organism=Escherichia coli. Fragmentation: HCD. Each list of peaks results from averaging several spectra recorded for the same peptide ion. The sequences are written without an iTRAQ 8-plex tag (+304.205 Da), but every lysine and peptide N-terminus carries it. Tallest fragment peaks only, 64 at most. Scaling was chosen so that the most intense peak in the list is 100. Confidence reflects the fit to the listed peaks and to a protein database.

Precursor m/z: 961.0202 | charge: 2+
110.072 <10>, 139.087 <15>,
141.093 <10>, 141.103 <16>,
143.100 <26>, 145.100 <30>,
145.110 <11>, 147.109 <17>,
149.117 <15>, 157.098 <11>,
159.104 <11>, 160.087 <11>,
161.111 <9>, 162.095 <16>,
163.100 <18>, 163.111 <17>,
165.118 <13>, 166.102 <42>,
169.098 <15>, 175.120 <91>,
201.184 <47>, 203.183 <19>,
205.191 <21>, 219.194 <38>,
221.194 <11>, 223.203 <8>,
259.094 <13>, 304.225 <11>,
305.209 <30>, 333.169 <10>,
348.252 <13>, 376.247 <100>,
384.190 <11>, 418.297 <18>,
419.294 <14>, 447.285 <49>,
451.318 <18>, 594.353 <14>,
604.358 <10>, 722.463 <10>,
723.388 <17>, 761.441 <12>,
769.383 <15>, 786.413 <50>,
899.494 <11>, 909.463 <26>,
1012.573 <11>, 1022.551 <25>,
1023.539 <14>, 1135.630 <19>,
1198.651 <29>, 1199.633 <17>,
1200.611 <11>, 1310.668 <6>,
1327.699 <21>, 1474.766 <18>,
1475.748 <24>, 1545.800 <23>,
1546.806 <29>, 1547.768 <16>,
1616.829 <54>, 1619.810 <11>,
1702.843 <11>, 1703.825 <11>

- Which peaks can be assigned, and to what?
  y1 at 175.120; y7 at 786.413; y8 at 899.494; y9 at 1012.573; y11 at 1198.651; y12 at 1327.699; y13 at 1474.766; y14 at 1545.800; b1 at 376.247; b2 at 447.285; b3 at 594.353; b4 at 723.388; b6 at 909.463; b7 at 1022.551; b8 at 1135.630; y7-NH3 at 769.383; y12-NH3 at 1310.668; a1 at 348.252; a2 at 419.294; int(PA-CO) at 141.103; int(PA) at 169.098; int(PASQ) at 384.190; intact tag at 305.209; b7 iso1 at 1023.539; y13 iso1 at 1475.748; y14 iso1 at 1546.806

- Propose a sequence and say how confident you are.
  AAFEGELIPASQIDR
Certainty: very strong
Runners-up: none

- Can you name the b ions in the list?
  b1, b2, b3, b4, b6, b7 and b8.